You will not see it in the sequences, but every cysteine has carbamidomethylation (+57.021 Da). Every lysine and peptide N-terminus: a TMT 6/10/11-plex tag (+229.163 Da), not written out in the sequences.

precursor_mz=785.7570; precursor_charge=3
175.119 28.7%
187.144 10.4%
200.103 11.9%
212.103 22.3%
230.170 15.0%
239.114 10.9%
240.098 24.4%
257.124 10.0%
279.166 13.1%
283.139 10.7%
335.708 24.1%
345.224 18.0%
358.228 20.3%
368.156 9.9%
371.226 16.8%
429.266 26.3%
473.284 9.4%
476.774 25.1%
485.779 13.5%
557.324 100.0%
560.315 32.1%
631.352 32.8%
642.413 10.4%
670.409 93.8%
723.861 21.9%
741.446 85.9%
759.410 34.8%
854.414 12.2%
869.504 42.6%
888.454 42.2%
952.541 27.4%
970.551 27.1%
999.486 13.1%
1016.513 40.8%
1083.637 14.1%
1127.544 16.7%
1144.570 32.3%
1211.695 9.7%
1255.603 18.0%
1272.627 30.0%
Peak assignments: y1+ 175.119; int AQ 200.103; intact tag 230.170; int QQ 257.124; y3+ 345.224; b1+ 358.228; b2+ 429.266; y4+ 473.284; b3+ 557.324; y5+ 560.315; y6+ 631.352; a4+ 642.413; b4+ 670.409; b5+ 741.446; y7+ 759.410; b6+ 869.504; y8+ 888.454; b7-H2O+ 952.541; b7+ 970.551; y9-NH3+ 999.486; y9+ 1016.513; b8+ 1083.637; y10-NH3+ 1127.544; y10+ 1144.570; b9+ 1211.695; y11-NH3+ 1255.603; y11+ 1272.627
Peptide matches: {"QAQLAQTLQQQEQASQGLR": "99%"}
Mass error: -0.6 ppm; Protein's organism: Homo sapiens; Observed mass: 2354.249 Da; Residues the ladder does not order: G17-L18

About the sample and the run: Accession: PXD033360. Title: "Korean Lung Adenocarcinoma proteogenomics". Organism: Homo sapiens. The sample: material: lung tissue; clinical group: never-smoker lung adenocarcinoma without EGFR or ALK alteration; extract: tryptic peptides, high-pH reversed-phase fraction, global proteome; fraction: 10. The protease here was trypsin. MS/MS on Q Exactive, fragmentation by HCD.